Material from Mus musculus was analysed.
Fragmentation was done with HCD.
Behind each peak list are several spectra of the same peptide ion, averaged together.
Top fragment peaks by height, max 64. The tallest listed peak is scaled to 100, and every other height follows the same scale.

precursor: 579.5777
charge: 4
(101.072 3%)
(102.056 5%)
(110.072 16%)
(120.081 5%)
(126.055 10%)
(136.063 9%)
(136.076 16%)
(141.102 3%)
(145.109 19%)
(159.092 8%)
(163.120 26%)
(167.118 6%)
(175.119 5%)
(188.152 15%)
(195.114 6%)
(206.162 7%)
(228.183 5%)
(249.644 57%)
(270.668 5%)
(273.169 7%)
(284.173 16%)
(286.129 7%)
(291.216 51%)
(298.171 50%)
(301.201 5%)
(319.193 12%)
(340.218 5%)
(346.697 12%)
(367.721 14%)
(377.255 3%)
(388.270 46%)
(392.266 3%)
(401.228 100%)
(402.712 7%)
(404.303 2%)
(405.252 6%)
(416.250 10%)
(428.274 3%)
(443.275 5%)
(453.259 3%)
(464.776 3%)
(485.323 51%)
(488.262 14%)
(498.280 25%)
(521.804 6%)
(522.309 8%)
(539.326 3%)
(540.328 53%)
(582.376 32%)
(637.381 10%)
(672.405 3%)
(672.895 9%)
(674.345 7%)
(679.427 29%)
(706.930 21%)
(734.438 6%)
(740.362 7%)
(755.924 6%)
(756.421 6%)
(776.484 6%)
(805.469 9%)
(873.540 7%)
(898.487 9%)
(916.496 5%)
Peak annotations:
imm Q: 101.072
cleaved tag: 145.109
internal-PP-CO: 167.118
internal-PP: 195.114
b1: 273.169
y1: 291.216
y5^2: 340.218
y2: 388.270
b2: 401.228
internal-PPPL: 405.252
y3: 485.323
b3: 498.280
y4: 582.376
b10-H3PO4^2: 672.895
y5: 679.427
y11-H3PO4^2: 706.930
y11^2: 755.924
y11^2 M+1: 756.421
y6: 776.484
b6: 805.469
y7: 873.540
Hits: {"(itraq4)-QQPPPLPSK(itraq4)T(ph)PPPPPPK(itraq4)": "likely", "(itraq4)-QQPPPLPS(ph)K(itraq4)TPPPPPPK(itraq4)": "long shot"}
The fragments leave the site open.